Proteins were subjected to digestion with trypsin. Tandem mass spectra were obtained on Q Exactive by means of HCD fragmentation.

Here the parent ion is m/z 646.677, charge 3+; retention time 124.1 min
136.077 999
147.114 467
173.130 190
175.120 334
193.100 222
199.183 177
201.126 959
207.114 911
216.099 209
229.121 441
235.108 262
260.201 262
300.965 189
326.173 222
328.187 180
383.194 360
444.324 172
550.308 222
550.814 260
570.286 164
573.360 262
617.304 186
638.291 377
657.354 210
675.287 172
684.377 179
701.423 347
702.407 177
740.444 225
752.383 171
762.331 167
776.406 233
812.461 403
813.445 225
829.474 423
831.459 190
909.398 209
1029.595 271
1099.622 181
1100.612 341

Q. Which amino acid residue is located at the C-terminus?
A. It is lysine (K).

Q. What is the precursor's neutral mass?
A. Using (m/z − 1.00728) × 3, the mass is 1937.009 Da.

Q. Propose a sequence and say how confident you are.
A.
1. SFGPLDYESLQQELALK [0.99]

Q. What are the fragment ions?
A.
Imm-Y 136.077
y1 147.114
SL-28 internal 173.130
SL internal 201.126
a2 207.114
LD internal 229.121
b2 235.108
y2 260.201
PLD internal 326.173
GPLD internal 383.194
y4 444.324
y5 573.360
b6 617.304
y6 701.423
b7-18 762.331
y7-17 812.461
y7 829.474
b8 909.398
y9 1029.595